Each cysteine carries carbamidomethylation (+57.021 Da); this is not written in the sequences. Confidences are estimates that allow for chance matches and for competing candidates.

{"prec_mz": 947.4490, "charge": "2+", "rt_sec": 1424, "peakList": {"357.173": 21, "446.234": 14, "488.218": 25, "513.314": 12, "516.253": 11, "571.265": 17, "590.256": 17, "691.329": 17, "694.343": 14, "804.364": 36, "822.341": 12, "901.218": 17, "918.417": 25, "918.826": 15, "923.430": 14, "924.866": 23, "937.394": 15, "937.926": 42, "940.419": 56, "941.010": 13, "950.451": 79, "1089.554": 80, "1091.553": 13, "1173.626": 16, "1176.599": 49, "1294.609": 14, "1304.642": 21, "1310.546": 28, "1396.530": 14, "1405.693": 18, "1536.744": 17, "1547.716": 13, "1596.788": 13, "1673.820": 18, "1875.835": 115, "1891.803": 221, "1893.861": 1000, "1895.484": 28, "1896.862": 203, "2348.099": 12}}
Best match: DIQMTQSPSTLSASVGDR via the M+1 peak, 90%
Chemical formula: C76H129N23O31S
Intensity explained: 14%
Bonds covered: 7 of 17
Order taken from the database: D1-Q3, P8-L11, S12-S14, V15-R18
Annotation:
mz,ion
446.234,y4
691.329,y7
1089.554,y11
1176.599,y12
1304.642,y13
1405.693,y14
1536.744,y15
357.173,b3
488.218,b4
804.364,b7
694.343,y14-H2O 2+
571.265,b5-H2O

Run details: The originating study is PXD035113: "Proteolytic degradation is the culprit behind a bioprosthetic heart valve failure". The sample was prepared from Homo sapiens. Protein cleavage by trypsin. The peptides were measured on maXis.